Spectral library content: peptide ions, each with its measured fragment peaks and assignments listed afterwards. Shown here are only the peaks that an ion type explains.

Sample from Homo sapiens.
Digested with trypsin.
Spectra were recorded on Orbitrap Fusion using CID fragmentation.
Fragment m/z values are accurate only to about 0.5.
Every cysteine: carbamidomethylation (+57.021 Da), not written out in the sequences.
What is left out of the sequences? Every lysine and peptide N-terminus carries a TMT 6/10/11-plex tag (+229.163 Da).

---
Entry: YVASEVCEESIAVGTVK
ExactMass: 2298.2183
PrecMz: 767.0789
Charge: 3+
msms:
  - mz: 376.40
    intensity: 323
    ion: "y1"
  - mz: 377.35
    intensity: 44
    ion: "y1 M+1"
  - mz: 475.42
    intensity: 126
    ion: "y2"
  - mz: 576.57
    intensity: 104
    ion: "y3"
  - mz: 615.45
    intensity: 115
    ion: "y4-H2O"
  - mz: 633.73
    intensity: 261
    ion: "y4"
  - mz: 649.04
    intensity: 49
    ion: "b9²⁺"
  - mz: 692.30
    intensity: 69
    ion: "b10²⁺"
  - mz: 714.61
    intensity: 117
    ion: "y5-H2O"
  - mz: 732.45
    intensity: 79
    ion: "y5"
  - mz: 740.02
    intensity: 321
    ion: "b11-H2O²⁺"
  - mz: 748.84
    intensity: 63
    ion: "b11²⁺"
  - mz: 784.80
    intensity: 523
    ion: "b12²⁺"
  - mz: 803.57
    intensity: 67
    ion: "y6"
  - mz: 834.04
    intensity: 406
    ion: "b13²⁺"
  - mz: 862.48
    intensity: 145
    ion: "b14²⁺"
  - mz: 878.45
    intensity: 57
    ion: "b6"
  - mz: 913.36
    intensity: 96
    ion: "b15²⁺"
  - mz: 953.66
    intensity: 999
    ion: "b16-H2O²⁺"
  - mz: 962.87
    intensity: 53
    ion: "b16²⁺"
Posterior probability: 0.99

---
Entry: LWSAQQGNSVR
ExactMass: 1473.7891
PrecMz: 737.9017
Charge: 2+
msms:
  - mz: 343.29
    intensity: 380
    ion: "b1"
  - mz: 529.37
    intensity: 185
    ion: "b2"
  - mz: 616.33
    intensity: 168
    ion: "b3"
  - mz: 660.32
    intensity: 146
    ion: "y6"
  - mz: 687.40
    intensity: 174
    ion: "b4"
  - mz: 729.62
    intensity: 999
    ion: "precursor-NH3²⁺"
  - mz: 815.33
    intensity: 162
    ion: "b5"
  - mz: 946.24
    intensity: 298
    ion: "y9"
  - mz: 1132.24
    intensity: 284
    ion: "y10"
Posterior probability: 0.99

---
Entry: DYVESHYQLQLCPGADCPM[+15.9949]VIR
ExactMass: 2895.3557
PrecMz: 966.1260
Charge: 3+
msms:
  - mz: 562.31
    intensity: 102
    ion: "b7²⁺"
  - mz: 626.43
    intensity: 504
    ion: "b8²⁺"
  - mz: 682.90
    intensity: 339
    ion: "b9²⁺"
  - mz: 736.32
    intensity: 147
    ion: "b4"
  - mz: 746.93
    intensity: 999
    ion: "b10²⁺"
  - mz: 791.27
    intensity: 199
    ion: "y6"
  - mz: 792.42
    intensity: 110
    ion: "y6 M+1"
  - mz: 803.44
    intensity: 706
    ion: "b11²⁺"
  - mz: 823.34
    intensity: 98
    ion: "b5 or y14²⁺"
  - mz: 874.79
    intensity: 144
    ion: "b12-NH3²⁺ or b12-H2O²⁺"
  - mz: 883.40
    intensity: 737
    ion: "b12²⁺"
  - mz: 1053.40
    intensity: 171
    ion: "b16²⁺"
  - mz: 1133.48
    intensity: 114
    ion: "b17²⁺"
  - mz: 1291.34
    intensity: 409
    ion: "y11"
  - mz: 1292.33
    intensity: 152
    ion: "y11 M+1"
  - mz: 1361.77
    intensity: 108
    ion: "b21²⁺"
  - mz: 1404.56
    intensity: 204
    ion: "y12"
  - mz: 1405.53
    intensity: 90
    ion: "y12 M+1"
Posterior probability: 0.99

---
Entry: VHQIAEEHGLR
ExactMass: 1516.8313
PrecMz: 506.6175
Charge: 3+
msms:
  - mz: 297.75
    intensity: 999
    ion: "b3²⁺"
  - mz: 345.31
    intensity: 224
    ion: "y3"
  - mz: 354.34
    intensity: 718
    ion: "b4²⁺"
  - mz: 389.85
    intensity: 426
    ion: "b5²⁺"
  - mz: 463.03
    intensity: 321
    ion: "y8²⁺"
  - mz: 466.44
    intensity: 810
    ion: "b2"
  - mz: 482.28
    intensity: 516
    ion: "y4"
  - mz: 500.70
    intensity: 902
    ion: "precursor-H2O³⁺"
  - mz: 576.49
    intensity: 205
    ion: "b3-H2O"
  - mz: 594.34
    intensity: 270
    ion: "b3"
  - mz: 611.49
    intensity: 314
    ion: "y5"
  - mz: 740.41
    intensity: 466
    ion: "y6"
  - mz: 811.49
    intensity: 765
    ion: "y7"
Posterior probability: 0.99